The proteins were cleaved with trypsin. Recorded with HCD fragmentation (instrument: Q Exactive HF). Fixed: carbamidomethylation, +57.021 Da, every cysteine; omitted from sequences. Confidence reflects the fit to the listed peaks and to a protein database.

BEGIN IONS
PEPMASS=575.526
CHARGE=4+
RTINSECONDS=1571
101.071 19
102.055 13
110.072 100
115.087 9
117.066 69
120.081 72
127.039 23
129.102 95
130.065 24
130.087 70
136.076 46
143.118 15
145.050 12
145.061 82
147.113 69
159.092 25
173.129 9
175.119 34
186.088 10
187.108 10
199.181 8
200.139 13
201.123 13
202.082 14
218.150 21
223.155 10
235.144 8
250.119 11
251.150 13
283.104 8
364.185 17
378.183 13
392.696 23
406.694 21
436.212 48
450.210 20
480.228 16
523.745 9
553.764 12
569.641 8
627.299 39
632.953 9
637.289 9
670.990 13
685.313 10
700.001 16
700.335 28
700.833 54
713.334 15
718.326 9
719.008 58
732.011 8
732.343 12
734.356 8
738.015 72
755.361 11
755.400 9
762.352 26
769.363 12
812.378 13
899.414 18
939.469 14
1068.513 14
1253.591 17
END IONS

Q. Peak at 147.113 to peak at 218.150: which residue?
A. The gap amounts to 71.037; the matching residue is alanine (A) at residue mass 71.037.

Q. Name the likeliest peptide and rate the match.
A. SGGSGRPYHFGQESYREWAK - 99%

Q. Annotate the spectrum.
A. 101.07: immonium Q, 102.06: immonium E, 110.07: immonium H, 117.07: a2, 120.08: immonium F, 129.10: y1-H2O, 130.09: y1-NH3, 136.08: immonium Y, 145.06: b2, 147.11: y1, 159.09: immonium W, 186.09: int. GQ, 200.14: y2-H2O, 201.12: y2-NH3, 202.08: b3, 218.15: y2, 450.21: b9 2+, 523.75: b10 2+, 553.76: y19 4+, 627.30: y10 2+, 670.99: y16 3+, 700.00: y17 3+, 700.34: y17 3+ 13C, 700.83: y11 2+, 718.33: b19 3+, 719.01: y18 3+, 734.36: a8, 738.02: y19 3+, 762.35: b8, 769.36: y12 2+, 899.41: b9, 939.47: y7, 1068.51: y8, 1253.59: y10